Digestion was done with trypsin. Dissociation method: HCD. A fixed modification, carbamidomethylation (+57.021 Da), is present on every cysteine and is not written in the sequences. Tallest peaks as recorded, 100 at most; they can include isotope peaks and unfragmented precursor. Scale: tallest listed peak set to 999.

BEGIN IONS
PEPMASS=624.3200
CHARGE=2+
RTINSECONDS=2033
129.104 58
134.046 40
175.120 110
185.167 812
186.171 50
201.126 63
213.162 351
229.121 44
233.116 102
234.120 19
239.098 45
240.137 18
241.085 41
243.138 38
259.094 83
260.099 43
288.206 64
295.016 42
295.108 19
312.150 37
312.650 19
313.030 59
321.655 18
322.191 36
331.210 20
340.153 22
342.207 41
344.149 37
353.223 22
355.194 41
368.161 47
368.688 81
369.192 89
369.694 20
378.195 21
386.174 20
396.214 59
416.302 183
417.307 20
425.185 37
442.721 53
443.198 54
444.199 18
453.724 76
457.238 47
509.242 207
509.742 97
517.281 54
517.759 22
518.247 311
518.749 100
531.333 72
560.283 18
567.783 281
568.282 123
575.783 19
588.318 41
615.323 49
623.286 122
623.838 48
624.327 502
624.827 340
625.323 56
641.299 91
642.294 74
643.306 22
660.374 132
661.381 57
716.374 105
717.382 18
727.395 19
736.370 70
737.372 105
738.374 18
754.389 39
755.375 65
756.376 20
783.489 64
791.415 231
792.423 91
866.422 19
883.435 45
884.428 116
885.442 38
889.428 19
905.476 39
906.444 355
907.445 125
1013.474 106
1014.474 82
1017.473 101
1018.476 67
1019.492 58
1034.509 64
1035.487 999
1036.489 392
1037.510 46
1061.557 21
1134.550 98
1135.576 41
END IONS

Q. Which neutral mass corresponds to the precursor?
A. 1246.625 Da [(m/z − 1.00728) × 2].

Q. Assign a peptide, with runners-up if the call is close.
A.
1) LVEDMEN[+0.9840]KIR 90%

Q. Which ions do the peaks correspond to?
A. 1035.487 (y8), 185.167 (a2), 624.327 (prec++), 1036.489 (y8 13C), 906.444 (y7), 213.162 (b2), 624.827 (prec++ 13C), 518.247 (y8++), 567.783 (y9++), 791.415 (y6), 509.242 (y8-H2O++), 416.302 (y3), 660.374 (y5), 907.445 (y7 13C), 568.282 (y9++ 13C), 175.120 (y1), 1017.473 (y8-H2O), 518.749 (y8++ 13C), 1134.550 (y9), 509.742 (y8-H2O++ 13C), 792.423 (y6 13C), 453.724 (y7++), 531.333 (y4), 1018.476 (y8-H2O 13C), 288.206 (y2), 201.126 (internal VE-CO), 396.214 (y6++), 661.381 (y5 13C), 625.323 (prec++ 13C2), 186.171 (a2 13C), 615.323 (prec-H2O++), 457.238 (b4), 229.121 (internal VE), 342.207 (b3), 344.149 (internal VED), 417.307 (y3 13C)

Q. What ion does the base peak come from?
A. The annotation at m/z 1035.487 is y8, which stands for the last 8 residues (EDMENKIR), charge 1+.

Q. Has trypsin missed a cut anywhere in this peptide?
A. Missed cleavage count: 1; located after K8.

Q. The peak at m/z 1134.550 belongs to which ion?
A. The signal at m/z 1134.550 is annotated y9: the last 9 residues (VEDMENKIR), charge 1+.